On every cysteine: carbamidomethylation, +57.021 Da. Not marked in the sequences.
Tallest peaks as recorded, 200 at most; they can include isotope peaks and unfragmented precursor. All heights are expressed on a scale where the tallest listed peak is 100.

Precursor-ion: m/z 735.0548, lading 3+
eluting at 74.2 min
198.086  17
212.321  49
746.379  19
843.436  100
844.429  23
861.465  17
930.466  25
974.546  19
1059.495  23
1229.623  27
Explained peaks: 746.379 (y(6)), 843.436 (y(7)), 930.466 (y(8)), 1059.495 (y(9)), 1229.623 (y(11)), 861.465 (b(9)), 974.546 (b(10)), 198.086 (b(3)-H2O), 844.429 (b(9)-NH3)
Sequences that fit:
1. ASGANLPHLIAVESPQQDISR 90%
PTMs: none
Precursor mass error: +1.5 ppm
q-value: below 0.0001
Residues whose order the peaks leave open: A1-L9, A11-V12, Q16-R21

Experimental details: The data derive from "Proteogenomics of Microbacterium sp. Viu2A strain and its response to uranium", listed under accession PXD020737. Species of origin: Microbacterium sp. Shotgun proteomics of the bacterium Microbacterium sp. Viu2A exposed to 10 µM uranyl nitrate versus an unexposed control. Cells were sampled 30 min, 4 h and 24 h after exposure, and proteins were identified against a database derived from the strain's complete genome. Experimental condition: strain: Viu2A. Digested with trypsin. Instrument: Q Exactive HF.